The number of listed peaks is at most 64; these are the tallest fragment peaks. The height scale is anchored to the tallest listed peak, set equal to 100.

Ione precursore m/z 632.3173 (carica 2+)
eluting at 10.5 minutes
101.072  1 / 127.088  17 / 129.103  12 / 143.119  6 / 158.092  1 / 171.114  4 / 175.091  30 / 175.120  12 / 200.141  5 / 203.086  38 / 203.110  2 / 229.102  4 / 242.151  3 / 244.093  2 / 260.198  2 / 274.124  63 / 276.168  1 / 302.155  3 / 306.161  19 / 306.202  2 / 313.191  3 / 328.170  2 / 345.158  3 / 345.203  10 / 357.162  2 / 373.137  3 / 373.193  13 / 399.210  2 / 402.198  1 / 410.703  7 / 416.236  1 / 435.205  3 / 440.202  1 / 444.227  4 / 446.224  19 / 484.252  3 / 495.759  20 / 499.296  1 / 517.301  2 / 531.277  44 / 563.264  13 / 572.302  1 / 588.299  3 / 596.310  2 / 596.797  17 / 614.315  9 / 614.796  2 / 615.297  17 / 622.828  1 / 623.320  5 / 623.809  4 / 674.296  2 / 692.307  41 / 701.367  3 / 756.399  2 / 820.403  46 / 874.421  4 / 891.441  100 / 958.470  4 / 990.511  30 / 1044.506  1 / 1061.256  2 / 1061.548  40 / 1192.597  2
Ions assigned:
175.120 → y1
306.161 → y2
435.205 → y3
563.264 → y4
692.307 → y5
820.403 → y6
410.703 → y6++
891.441 → y7
446.224 → y7++
990.511 → y8
495.759 → y8++
1061.548 → y9
531.277 → y9++
1192.597 → y10
596.797 → y10++
203.086 → b2
274.124 → b3
373.193 → b4
444.227 → b5
701.367 → b7
958.470 → b9
158.092 → y1-NH3
674.296 → y5-H2O
874.421 → y7-NH3
175.091 → a2
416.236 → a5
623.809 → parent-NH3++
143.119 → internal AV-CO
171.114 → internal AV
200.141 → internal AK
242.151 → internal AVA
302.155 → internal MAV
101.072 → immonium Q
Match: AMAVAKEQEMR (secure)
Mods: none; Matched intensity: 83%; Cleavages seen: 10 of 10; Protein: Flotillin-like protein FloA (floA, A0A1M6AAI3); Residues: 257-267; Observed mass: 1262.620 Da; Order taken from the database: none

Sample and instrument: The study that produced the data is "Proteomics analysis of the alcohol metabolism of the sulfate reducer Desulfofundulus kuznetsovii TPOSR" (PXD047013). Organism: Desulfofundulus sp. TPOSR. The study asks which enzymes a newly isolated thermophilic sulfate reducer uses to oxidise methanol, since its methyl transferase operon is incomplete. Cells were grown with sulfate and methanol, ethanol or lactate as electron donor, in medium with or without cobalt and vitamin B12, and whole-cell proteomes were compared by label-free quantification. Sample conditions: strain: TPOSR (DSM 110707); genome: GCF_011393055.1; material: cells; treatment: methanol (20 mM) as electron donor; time: mid-exponential phase. The proteins underwent trypsin digestion. Instrument used: Orbitrap Exploris 480. Fragmentation used: HCD.